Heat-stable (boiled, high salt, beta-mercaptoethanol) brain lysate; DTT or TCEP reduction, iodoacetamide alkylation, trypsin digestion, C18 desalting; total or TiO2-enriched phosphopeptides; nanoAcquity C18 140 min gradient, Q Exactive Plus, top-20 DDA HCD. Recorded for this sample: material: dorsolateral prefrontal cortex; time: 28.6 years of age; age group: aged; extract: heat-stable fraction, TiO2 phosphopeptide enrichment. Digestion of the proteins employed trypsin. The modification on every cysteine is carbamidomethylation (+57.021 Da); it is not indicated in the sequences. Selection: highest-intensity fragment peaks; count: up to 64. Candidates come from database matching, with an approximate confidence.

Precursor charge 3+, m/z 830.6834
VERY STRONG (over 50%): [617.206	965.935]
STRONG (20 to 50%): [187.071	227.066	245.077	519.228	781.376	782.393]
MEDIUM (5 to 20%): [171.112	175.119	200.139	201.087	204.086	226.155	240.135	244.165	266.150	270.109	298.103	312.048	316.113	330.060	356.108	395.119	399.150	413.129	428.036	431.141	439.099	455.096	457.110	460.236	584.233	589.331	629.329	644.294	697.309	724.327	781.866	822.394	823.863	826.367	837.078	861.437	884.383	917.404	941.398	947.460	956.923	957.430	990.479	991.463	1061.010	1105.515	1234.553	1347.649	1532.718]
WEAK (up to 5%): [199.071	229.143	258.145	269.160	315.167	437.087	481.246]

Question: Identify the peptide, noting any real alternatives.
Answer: EDEGEPGDEGQLEDEGSQEKQGK
Match probability: 99%

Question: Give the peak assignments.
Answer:
965.935	y18^2+
227.066	b2-18
245.077	b2
1234.553	y11
990.479	y9
270.109	internal-PGD
356.108	b3-18
1105.515	y10
413.129	b4-18
298.103	internal-EGE-18
957.430	y18-17^2+
1347.649	y12
399.150	internal-EPGD
584.233	internal-PGDEGQ
1532.718	y14
316.113	internal-EGE
956.923	y18-18^2+
861.437	y8
917.404	y17^2+
431.141	b4
589.331	y5
315.167	y3-17

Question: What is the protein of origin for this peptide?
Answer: Transcription elongation factor A protein-like 3 (TCEAL3, H9FQJ4, Macaca mulatta), residues 49 to 71 (other genes whose proteins hold it: 2).

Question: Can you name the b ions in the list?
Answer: b2 and b4.

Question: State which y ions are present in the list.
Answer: y5, y8, y9, y10, y11, y12, y14, y17 and y18.

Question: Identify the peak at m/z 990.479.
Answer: The peak at m/z 990.479 is assigned to y9, which represents the last 9 residues (EGSQEKQGK), charge 1+.